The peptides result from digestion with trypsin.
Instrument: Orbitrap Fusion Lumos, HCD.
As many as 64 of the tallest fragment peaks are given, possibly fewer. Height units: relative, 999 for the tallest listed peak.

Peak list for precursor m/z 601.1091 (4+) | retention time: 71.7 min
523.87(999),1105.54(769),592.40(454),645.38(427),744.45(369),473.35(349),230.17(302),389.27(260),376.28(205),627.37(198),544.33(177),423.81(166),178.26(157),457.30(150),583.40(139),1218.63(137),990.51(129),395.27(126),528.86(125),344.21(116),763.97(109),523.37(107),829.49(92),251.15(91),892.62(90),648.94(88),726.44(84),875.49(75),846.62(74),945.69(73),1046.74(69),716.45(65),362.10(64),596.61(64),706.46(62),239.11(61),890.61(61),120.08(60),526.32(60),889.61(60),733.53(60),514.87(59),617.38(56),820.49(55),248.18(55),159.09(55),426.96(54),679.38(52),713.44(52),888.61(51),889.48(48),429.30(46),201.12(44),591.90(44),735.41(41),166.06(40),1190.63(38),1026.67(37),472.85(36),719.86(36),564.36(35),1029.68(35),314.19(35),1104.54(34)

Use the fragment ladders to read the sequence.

Precursor m/z 601.1091 at 4+ works out to 2400.407 Da neutral mass.

y ladder as read from the C-terminus, with water plus a proton (19.018) as the base:
y1 376.28: +357.26 = K(+229.16)
y2 733.53: +357.25 = K(+229.16)
y3 846.62: +113.09 = L/I
y4 945.69: +99.07 = V
y5 1046.74: +101.05 = T
Between the last y ion and the whole peptide (MH+): 1354.67 = residues not identified by this step

b series, N-terminal residue first, counted from a proton (1.007):
b1 344.21: +343.20 = N with the terminal +229.16
b2 457.30: +113.09 = L/I
b3 544.33: +87.03 = S
b4 645.38: +101.05 = T
b5 744.45: +99.07 = V
b6 875.49: +131.04 = M
b7 990.51: +115.02 = D
b8 1105.54: +115.03 = D
b9 1218.63: +113.09 = L/I

From b 1218.63, y 1046.74 and the neutral mass: 137.05 = H

We match the spectrum to [+229.1629]-NLSTVMDDIHTVLK[+229.1629]K[+229.1629], calculated mass 2400.402 Da. Telling L from I takes more than these masses.

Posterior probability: 99%
Assignments: 376.28 [y(1)] | 733.53 [y(2)] | 846.62 [y(3)] | 423.81 [y(3)^2] | 945.69 [y(4)] | 473.35 [y(4)^2] | 1046.74 [y(5)] | 523.87 [y(5)^2] | 592.40 [y(6)^2] | 395.27 [y(6)^3] | 648.94 [y(7)^2] | 706.46 [y(8)^2] | 763.97 [y(9)^2] | 829.49 [y(10)^2] | 344.21 [b(1)] | 457.30 [b(2)] | 544.33 [b(3)] | 645.38 [b(4)] | 744.45 [b(5)] | 875.49 [b(6)] | 990.51 [b(7)] | 1105.54 [b(8)] | 1218.63 [b(9)] | 514.87 [y(5)-18^2] | 583.40 [y(6)-18^2] | 820.49 [y(10)-18^2] | 526.32 [b(3)-18] | 627.37 [b(4)-18] | 726.44 [b(5)-18] | 719.86 [b(11)-18^2] | 429.30 [a(2)] | 617.38 [a(4)] | 716.45 [a(5)] | 1190.63 [a(9)] | 596.61 [precursor-18^4] | 201.12 [int. LS] | 239.11 [int. HT] | 251.15 [int. IH] | 362.10 [int. MDD] | 230.17 [tag ion]